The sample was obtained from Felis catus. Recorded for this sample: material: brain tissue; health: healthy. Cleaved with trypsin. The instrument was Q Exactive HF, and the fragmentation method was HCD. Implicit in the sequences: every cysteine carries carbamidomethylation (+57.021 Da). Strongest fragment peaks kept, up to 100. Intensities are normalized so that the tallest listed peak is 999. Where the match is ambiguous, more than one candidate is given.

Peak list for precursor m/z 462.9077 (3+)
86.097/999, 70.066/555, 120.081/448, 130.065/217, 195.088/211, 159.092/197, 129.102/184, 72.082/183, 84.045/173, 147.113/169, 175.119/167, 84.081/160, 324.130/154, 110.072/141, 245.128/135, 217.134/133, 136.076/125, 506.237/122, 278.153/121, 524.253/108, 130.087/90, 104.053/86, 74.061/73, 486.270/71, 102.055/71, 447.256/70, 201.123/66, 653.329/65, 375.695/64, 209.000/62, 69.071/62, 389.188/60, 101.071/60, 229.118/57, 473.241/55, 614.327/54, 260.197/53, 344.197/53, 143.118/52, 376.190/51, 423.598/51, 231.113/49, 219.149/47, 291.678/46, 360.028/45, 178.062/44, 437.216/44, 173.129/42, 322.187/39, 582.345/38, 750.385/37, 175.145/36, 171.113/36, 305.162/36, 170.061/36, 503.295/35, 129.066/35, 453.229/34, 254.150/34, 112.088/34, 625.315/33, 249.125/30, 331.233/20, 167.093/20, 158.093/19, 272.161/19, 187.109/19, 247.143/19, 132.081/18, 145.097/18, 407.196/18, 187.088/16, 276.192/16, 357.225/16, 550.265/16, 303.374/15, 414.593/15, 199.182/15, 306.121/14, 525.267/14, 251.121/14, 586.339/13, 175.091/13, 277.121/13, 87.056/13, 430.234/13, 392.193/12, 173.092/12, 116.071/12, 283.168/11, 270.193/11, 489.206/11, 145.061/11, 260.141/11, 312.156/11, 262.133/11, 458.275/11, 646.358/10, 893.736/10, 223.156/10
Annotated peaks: 147.113 -> y(1)+ +K; 74.061 -> y(1)++; 278.153 -> y(2)+ +M; 407.196 -> y(3)+ +E; 653.329 -> y(5)+ +FV; 750.385 -> y(6)+ +P; 375.695 -> y(6)++; 195.088 -> b(2)+ +GH; 324.130 -> b(3)+ +E; 437.216 -> b(4)+ +L; 524.253 -> b(5)+ +S; 129.102 -> y(1)-H2O+; 130.087 -> y(1)-NH3+; 260.141 -> y(2)-H2O+; 389.188 -> y(3)-H2O+; 306.121 -> b(3)-H2O+; 506.237 -> b(5)-H2O+; 167.093 -> a(2)+; 173.129 -> int LS-CO; 201.123 -> int LS; 217.134 -> int PF-CO; 219.149 -> int FV-CO; 229.118 -> int VE; 245.128 -> int PF; 247.143 -> int FV; 344.197 -> int PFV; 473.241 -> int PFVE; 70.066 -> imm(P); 72.082 -> imm(V); 84.045 -> imm(E-H2O); 84.081 -> imm(K-NH3); 86.097 -> imm(L/I); 102.055 -> imm(E); 104.053 -> imm(M); 110.072 -> imm(H); 120.081 -> imm(F)
ID: GHELSIPFVEMK, high
Theoretical neutral mass: 1385.7013 Da
Precursor mass error: -0.0 ppm
Intensity explained: 68%
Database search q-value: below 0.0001
From protein: Tenascin R (TNR, A0ABI7WG18)
Residues: 1328-1339
Species: Felis catus
Neutral mass: 1385.701 Da